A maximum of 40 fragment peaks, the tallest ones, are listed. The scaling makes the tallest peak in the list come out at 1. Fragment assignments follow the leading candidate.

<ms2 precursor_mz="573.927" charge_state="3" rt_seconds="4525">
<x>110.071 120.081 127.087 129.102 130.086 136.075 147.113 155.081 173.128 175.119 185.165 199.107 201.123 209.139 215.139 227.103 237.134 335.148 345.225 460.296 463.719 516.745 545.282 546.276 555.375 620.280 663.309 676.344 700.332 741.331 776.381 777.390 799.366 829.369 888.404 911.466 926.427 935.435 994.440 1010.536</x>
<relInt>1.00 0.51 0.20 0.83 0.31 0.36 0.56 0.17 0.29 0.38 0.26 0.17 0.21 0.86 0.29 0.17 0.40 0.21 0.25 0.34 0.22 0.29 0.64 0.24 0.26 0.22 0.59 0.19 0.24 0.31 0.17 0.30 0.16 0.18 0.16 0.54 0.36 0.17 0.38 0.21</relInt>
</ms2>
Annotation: 147.11 y1, 700.33 y5, 829.37 y6, 926.43 y7, 463.72 y7²⁺, 663.31 b6, 129.10 y1-H2O, 130.09 y1-NH3, 120.08 b3-H2O²⁺, 136.08 imm. Y
Match: KAGYQDMPEYENFK (strong)
Modifications: none
Molecular formula: C77H110N18O25S
Monoisotopic mass: 1718.7610 Da
Matched intensity: 31%
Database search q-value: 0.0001

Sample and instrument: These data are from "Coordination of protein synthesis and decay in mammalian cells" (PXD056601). The sample is from Mus musculus. Protease for the digest: trypsin. The fragmentation method was HCD, and the measurements were made on Orbitrap Exploris 480.